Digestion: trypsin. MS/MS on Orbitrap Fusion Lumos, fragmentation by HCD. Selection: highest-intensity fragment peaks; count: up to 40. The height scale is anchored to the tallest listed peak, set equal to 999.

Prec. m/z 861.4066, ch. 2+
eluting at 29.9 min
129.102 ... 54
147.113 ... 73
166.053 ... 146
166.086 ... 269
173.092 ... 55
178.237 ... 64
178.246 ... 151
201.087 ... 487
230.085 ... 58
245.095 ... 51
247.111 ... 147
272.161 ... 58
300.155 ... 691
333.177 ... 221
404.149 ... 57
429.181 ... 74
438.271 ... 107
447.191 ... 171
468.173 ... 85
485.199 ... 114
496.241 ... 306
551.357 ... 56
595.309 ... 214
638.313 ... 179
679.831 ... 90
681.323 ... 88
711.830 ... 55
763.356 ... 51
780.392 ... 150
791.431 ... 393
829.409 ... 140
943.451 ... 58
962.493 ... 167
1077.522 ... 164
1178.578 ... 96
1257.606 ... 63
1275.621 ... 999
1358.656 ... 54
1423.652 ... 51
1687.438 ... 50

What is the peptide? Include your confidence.
#1 AEVM[+15.9949]PTDGNPVVYGEK (0.99)

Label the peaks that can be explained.
147.113 is y1, 333.177 is y3, 496.241 is y4, 595.309 is y5, 791.431 is y7, 962.493 is y9, 1077.522 is y10, 1178.578 is y11, 1275.621 is y12, 638.313 is y12(2+), 711.830 is y13(2+), 201.087 is b2, 300.155 is b3, 447.191 is b4, 129.102 is y1-18, 1257.606 is y12-18, 1358.656 is y13-64, 679.831 is y13-64(2+), 429.181 is b4-18, 173.092 is a2, 272.161 is a3, 829.409 is precursor-64(2+), 245.095 is int(M[+15.9949]P), 247.111 is int(VM[+15.9949]), 485.199 is int(PTDGN)

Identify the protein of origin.
Peptidase M20 (CTI16_11100, A0A0T7APY7), residues 56 to 71; number of other genes with the same peptide: 5.

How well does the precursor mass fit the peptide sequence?
We calculate m/z 861.4062, so the error is +0.5 ppm.